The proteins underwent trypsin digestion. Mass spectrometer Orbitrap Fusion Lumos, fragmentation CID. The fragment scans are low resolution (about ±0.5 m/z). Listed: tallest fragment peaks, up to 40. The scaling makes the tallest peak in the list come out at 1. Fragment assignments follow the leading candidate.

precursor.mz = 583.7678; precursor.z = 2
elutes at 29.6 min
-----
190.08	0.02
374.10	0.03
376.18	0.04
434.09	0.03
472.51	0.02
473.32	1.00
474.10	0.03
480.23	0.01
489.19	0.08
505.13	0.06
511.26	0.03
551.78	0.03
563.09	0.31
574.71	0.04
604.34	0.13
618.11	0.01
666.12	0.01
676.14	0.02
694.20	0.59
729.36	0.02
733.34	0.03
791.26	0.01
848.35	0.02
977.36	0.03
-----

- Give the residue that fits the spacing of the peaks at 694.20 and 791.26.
  The peaks are 97.06 apart, matching proline (P) with residue mass 97.05.

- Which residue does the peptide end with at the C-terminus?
  Lysine, symbol K.

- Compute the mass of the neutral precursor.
  Neutral mass = 2 × (m/z − 1.00728) = 1165.521 Da.

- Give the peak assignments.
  [(473.32, "y2"), (694.20, "b5"), (563.09, "b4"), (604.34, "y3"), (489.19, "y6++"), (376.18, "y1"), (574.71, "parent-H2O++"), (733.34, "y4"), (977.36, "y6"), (434.09, "b3"), (676.14, "b5-H2O"), (190.08, "b1"), (791.26, "b6")]

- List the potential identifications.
  (+42.01)-M(+15.99)EDEMPK(+229.16)
Estimated confidence: very high, 99%

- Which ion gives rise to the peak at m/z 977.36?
  The ion y6 accounts for m/z 977.36: the last 6 residues (EDEMPK), charge 1+.

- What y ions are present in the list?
  y1, y2, y3, y4 and y6.

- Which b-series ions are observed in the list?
  b1, b3, b4, b5 and b6.